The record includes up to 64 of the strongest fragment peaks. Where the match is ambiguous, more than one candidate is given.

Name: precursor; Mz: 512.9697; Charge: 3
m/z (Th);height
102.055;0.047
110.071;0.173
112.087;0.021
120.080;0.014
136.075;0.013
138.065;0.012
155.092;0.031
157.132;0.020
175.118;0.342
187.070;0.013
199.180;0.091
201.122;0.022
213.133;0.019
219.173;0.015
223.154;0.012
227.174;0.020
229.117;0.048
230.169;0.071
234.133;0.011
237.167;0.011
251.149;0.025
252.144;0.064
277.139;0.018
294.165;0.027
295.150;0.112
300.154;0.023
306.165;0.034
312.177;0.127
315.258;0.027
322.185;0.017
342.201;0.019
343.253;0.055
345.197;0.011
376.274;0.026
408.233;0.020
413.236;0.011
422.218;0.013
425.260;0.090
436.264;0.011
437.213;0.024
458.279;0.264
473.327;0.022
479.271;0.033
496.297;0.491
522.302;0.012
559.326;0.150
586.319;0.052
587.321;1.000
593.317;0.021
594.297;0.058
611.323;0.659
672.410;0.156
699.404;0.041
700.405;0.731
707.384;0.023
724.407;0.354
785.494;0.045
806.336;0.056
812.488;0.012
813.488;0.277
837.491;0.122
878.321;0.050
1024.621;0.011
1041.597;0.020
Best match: [TMT6plex]-LDEILIDALHR
Assignment confidence: very high, 99%
PTMs: a TMT 6/10/11-plex tag on the N-terminus; Chemical formula: C66[13C]4H118N17[15N]O20; Precursor error: -0.1 ppm; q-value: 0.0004; Measured neutral mass: 1535.887 Da
Fragment assignments: 102.055 -> imm(E) | 110.071 -> imm(H) | 112.087 -> imm(R-NH3) | 175.118 -> y1 | 187.070 -> internal DA | 199.180 -> internal IL-CO | 201.122 -> internal ID-CO | 213.133 -> y3(2+) | 223.154 -> internal LH-CO | 227.174 -> internal IL | 229.117 -> internal ID | 230.169 -> intact tag | 251.149 -> internal LH | 294.165 -> y2-H2O | 295.150 -> y2-NH3 | 300.154 -> internal IDA | 306.165 -> y5(2+) | 312.177 -> y2 | 315.258 -> a1 | 322.185 -> internal ALH | 342.201 -> internal LID | 343.253 -> b1 | 408.233 -> y3-NH3 | 413.236 -> internal LIDA | 425.260 -> y3 | 437.213 -> internal DALH | 458.279 -> b2 | 479.271 -> y4-NH3 | 496.297 -> y4 | 559.326 -> a3 | 587.321 -> b3 | 593.317 -> y5-H2O | 594.297 -> y5-NH3 | 611.323 -> y5 | 672.410 -> a4 | 700.405 -> b4 | 707.384 -> y6-NH3 | 724.407 -> y6 | 785.494 -> a5 | 813.488 -> b5 | 837.491 -> y7 | 1041.597 -> b7

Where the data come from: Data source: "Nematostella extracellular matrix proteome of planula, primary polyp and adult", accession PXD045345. Organism: Nematostella vectensis. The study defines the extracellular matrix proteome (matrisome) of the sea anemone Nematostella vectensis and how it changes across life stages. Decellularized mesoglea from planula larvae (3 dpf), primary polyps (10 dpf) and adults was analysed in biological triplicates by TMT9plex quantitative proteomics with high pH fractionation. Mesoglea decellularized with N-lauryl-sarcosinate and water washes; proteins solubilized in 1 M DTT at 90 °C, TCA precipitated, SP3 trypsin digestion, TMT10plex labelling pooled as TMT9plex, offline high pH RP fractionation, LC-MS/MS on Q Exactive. Recorded for this sample: material: decellularized mesoglea (extracellular matrix). Protein cleavage by trypsin. Mass spectrometer used: Q Exactive.